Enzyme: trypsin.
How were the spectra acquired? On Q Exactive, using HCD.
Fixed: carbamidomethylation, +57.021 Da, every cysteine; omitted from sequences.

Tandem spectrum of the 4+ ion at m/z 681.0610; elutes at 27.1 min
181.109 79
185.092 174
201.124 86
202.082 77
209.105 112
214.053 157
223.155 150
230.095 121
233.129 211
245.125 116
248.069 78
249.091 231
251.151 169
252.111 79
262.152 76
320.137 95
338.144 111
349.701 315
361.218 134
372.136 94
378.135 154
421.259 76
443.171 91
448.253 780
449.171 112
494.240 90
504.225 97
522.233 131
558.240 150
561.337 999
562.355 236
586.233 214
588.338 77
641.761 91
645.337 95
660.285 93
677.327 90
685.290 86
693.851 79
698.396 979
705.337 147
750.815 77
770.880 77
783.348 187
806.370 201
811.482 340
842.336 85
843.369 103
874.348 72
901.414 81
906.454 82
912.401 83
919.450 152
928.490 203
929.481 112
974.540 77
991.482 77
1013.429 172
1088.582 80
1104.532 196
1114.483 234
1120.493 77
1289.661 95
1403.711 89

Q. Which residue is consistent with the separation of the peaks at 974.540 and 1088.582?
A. A difference of 114.042 is observed; it matches asparagine (N), residue mass 114.043.

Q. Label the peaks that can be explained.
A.
262.152,y2
361.218,y3
448.253,y4
561.337,y5
698.396,y6
349.701,y6(2+)
811.482,y7
974.540,y8
1088.582,y9
1289.661,y11
645.337,y11(2+)
1403.711,y12
770.880,y13(2+)
249.091,b2
378.135,b3
449.171,b4
586.233,b5
874.348,b15(2+)
245.125,y2-17
693.851,y12-17(2+)
185.092,b2-64
522.233,b5-64
181.109,internal AH-28
201.124,internal LS
202.082,internal NS
209.105,internal AH
223.155,internal LH-28
251.151,internal LH
252.111,internal HN
320.137,internal EAH-18
338.144,internal EAH

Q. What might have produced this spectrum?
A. TM(ox)EAHPYSTM(ox)HNSNNYLHLSVSR, confident

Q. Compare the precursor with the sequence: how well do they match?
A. Theoretical m/z = 681.0591, thus error = +2.8 ppm.

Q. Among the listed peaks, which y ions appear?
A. y2, y3, y4, y5, y6, y7, y8, y9, y11, y12 and y13.